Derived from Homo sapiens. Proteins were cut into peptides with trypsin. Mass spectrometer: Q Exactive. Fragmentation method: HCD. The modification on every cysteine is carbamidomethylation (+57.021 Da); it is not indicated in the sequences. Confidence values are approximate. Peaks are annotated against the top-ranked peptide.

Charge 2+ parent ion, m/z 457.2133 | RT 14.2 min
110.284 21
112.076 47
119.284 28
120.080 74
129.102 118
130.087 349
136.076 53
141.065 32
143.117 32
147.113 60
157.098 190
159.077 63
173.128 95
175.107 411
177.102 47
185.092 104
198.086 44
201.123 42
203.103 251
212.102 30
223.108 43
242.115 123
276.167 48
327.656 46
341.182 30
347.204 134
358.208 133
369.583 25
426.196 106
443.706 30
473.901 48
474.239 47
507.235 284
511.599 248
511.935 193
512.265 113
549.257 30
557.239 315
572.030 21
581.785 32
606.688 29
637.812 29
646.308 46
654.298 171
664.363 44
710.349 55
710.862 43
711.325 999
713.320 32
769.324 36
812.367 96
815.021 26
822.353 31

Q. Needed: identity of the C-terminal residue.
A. Arginine, symbol R.

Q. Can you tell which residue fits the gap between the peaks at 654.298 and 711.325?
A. Peak-to-peak difference 57.027; matches glycine (G), residue mass 57.021.

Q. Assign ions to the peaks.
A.
m/z 276.167: y_2
m/z 347.204: y_3
m/z 507.235: y_4
m/z 654.298: y_5
m/z 327.656: y_5++
m/z 711.325: y_6
m/z 812.367: y_7
m/z 203.103: b_2
m/z 185.092: b_2-H2O
m/z 242.115: b_3-H2O
m/z 175.107: a_2
m/z 141.065: int(TG-H2O)
m/z 159.077: int(TG)
m/z 120.080: immonium F

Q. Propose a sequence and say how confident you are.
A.
#1 TTGFCATR (prob. 99%)

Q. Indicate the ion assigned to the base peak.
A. The ion y_6 gives the peak at m/z 711.325; it corresponds to the last 6 residues (GFCATR), charge 1+.

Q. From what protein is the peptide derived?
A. Collagen alpha-1(V) chain (COL5A1, P20908), residues 58 to 65.

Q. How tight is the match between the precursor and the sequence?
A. Calc. m/z 457.2135, error -0.3 ppm.

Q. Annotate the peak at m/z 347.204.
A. The peak at m/z 347.204 belongs to y_3, i.e. the last 3 residues (ATR), charge 1+.